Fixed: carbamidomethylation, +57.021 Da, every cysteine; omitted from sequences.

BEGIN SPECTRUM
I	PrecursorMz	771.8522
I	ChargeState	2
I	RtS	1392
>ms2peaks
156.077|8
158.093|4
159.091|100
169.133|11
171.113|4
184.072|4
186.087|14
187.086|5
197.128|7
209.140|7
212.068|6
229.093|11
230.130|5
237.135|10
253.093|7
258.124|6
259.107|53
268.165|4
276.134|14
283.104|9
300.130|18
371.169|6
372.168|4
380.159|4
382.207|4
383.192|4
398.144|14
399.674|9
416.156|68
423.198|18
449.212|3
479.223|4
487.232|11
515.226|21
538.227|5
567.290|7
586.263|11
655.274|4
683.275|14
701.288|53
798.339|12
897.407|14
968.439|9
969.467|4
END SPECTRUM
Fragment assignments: 276.134 y2 +WA, 416.156 b3 +YDH, 515.226 b4 +V, 586.263 b5 +A, 701.288 b6 +D, 798.339 b7 +P, 399.674 b7++, 897.407 b8 +V, 449.212 b8++, 968.439 b9 +A, 258.124 y2-H2O, 398.144 b3-H2O, 683.275 b6-H2O, 487.232 a4, 158.093 AN-CO internal, 169.133 PV-CO internal, 171.113 VA internal, 186.087 AN internal, 197.128 PV internal, 209.140 HV-CO internal, 229.093 NN internal, 237.135 HV internal, 253.093 DH internal, 268.165 PVA internal, 300.130 ANN internal, 371.169 ANNA internal, 372.168 NAW internal, 382.207 PVAN internal, 383.192 VADP internal, 423.198 DHVA internal, 567.290 PVANNA internal, 159.091 imm W
Rank 1: YDHVADPVANNAWA (99%)
Elemental formula: C69H95N19O22 | Calculated monoisotopic mass: 1541.6899 Da | Matched intensity: 82% | Bonds covered: 8 of 13 | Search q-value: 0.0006 | Observed mass: 1541.690 Da | Residues whose order the peaks leave open: Y1-H3, N10-A12, W13-A14

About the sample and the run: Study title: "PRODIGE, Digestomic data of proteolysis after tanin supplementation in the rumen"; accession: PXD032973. Material from Medicago x varia was analysed. The workflow contained no protease digestion step.